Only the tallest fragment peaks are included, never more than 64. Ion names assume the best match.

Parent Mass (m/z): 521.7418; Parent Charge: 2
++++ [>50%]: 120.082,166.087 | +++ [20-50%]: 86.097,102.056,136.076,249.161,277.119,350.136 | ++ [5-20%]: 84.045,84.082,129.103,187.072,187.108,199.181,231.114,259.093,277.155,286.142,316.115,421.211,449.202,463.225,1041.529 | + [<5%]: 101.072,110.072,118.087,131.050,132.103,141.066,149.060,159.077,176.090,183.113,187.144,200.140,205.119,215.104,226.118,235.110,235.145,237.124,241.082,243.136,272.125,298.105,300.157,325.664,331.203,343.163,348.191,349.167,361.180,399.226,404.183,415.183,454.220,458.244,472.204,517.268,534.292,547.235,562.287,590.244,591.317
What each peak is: y1 +F at 166.087; b2 +IY at 277.155; b3 +A at 348.191; b4 +D at 463.225; b5 +V at 562.287; y2-H2O at 277.119; a2 at 249.161; a5 at 534.292; internal AD-CO at 159.077; internal AD at 187.072; internal DV-CO at 187.108; internal DV at 215.104; internal YA at 235.110; internal EE-H2O at 241.082; internal EE at 259.093; internal DVG at 272.125; internal ADV at 286.142; internal GEE-H2O at 298.105; internal GEE at 316.115; internal ADVG at 343.163; internal YAD at 350.136; internal VGEE at 415.183; internal YADV at 449.202; imm. E-H2O at 84.045; imm. L/I at 86.097; imm. E at 102.056; imm. F at 120.082; imm. Y at 136.076
Peptide candidates:
1. IYADVGEEF [confident, 98%]
PTMs: none
Chemical formula: C48H67N9O17
Matched intensity: 78%
Bonds covered: 5 of 8
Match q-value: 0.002
Protein match: Cleavage and polyadenylation specificity factor subunit 6 (CPSF6, Q16630)
Organism: Homo sapiens
Neutral mass: 1041.469 Da
Stretches of unproven order: I1-Y2, G6-E8

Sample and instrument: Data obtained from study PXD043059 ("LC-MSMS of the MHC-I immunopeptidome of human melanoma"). This one is from Homo sapiens. Experimental condition: extract: MHC class I immunoprecipitated peptides. Peptides analyzed as is, no protease digest. The data come from orbitrap.